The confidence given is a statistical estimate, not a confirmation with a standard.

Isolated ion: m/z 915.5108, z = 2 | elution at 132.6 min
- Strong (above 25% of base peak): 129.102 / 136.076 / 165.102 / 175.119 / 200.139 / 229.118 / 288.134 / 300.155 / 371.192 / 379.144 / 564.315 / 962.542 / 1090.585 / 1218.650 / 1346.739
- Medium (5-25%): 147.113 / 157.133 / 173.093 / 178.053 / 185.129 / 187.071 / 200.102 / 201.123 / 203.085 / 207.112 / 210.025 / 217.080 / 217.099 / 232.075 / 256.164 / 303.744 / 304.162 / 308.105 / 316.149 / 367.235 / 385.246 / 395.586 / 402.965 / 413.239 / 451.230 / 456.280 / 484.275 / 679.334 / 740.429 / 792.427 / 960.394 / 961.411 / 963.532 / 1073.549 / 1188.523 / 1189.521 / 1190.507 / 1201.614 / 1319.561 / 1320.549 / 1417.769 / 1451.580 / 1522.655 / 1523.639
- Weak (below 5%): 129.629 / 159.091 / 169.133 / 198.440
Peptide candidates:
1. LDALAKQQGLLDLFER | 0.99
Calculated monoisotopic mass: 1829.0047 Da | Precursor mass error: +1.3 ppm | Explained intensity: 57% | Backbone bonds with an ion: 13 of 15 | Source protein: Mitochondrial RNA binding complex 1 subunit (LtaPh_3327400, A0A640KWS6) | Organism: Leishmania tarentolae | Measured neutral mass: 1829.007 Da | Order not shown by the fragments: L1-D2, G9-L10
Labelled peaks:
b3: 300.155
y10: 1218.650
y1: 175.119
y8: 962.542
b2: 229.118
int DALA: 371.192
y4: 564.315
y9: 1090.585
int AK: 200.139
y11: 1346.739
y12: 1417.769
int AL: 185.129
a4: 385.246
y6: 792.427
b4: 413.239
b5: 484.275
y5: 679.334
y10-NH3: 1201.614
b7: 740.429
int AL-CO: 157.133
y3: 451.230
y9-NH3: 1073.549
y2: 304.162
a2: 201.123
int DA: 187.071
int ALA: 256.164
a5: 456.280

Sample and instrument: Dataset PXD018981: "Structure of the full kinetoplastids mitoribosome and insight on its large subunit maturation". Organisms in this study: Leishmania tarentolae and Trypanosoma cruzi cruzi. Digest: trypsin. The peptide ions were fragmented by HCD; the mass spectrometer was Q Exactive.